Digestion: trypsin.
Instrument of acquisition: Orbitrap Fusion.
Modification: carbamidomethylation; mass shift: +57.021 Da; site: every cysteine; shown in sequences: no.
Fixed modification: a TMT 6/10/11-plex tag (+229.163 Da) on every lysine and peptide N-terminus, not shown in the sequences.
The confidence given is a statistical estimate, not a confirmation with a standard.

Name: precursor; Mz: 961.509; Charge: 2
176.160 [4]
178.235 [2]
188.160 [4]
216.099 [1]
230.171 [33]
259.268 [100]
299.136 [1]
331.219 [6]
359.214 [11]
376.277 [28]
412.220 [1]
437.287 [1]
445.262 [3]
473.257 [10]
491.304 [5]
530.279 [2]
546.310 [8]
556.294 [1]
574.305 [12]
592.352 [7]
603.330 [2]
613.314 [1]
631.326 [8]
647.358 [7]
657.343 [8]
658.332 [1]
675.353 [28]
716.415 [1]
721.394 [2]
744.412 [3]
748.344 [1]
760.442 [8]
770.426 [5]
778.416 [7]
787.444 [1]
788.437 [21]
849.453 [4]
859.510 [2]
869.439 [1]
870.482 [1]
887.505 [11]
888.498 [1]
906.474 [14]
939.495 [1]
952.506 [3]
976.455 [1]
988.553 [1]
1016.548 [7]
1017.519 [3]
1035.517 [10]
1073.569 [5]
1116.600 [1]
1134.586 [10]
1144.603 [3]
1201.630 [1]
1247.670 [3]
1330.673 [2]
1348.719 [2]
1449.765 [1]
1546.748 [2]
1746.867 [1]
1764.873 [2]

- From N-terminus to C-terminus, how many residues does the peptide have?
  A total of 14 residues.

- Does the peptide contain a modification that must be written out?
  No modifications to list.

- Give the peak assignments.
  int. NT 216.10, whole tag 230.17, a1 331.22, b1 359.21, y1 376.28, a2 445.26, b2 473.26, y2 491.30, a3 546.31, b3-H2O 556.29, b3 574.31, y3 592.35, a4 647.36, b4-H2O 657.34, b4-NH3 658.33, b4 675.35, y4 721.39, a5 760.44, b5-H2O 770.43, y5 778.42, b5 788.44, y6 849.45, a6 859.51, b6-NH3 870.48, b6 887.51, y7 906.47, precursor-H2O++ 952.51, a7 988.55, b7 1016.55, y8 1035.52, b8 1073.57, y9 1134.59, b9 1144.60, b10 1201.63, y10 1247.67, b11 1330.67, y11 1348.72, y12 1449.77, b13 1546.75

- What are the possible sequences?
  ENTTIVEGAGETDK
Confidence: very high, 99%

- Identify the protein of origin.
  Chaperonin GroEL (groEL, P28598), residues 326 to 339.

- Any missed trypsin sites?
  None present.

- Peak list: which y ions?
  y1, y2, y3, y4, y5, y6, y7, y8, y9, y10, y11 and y12.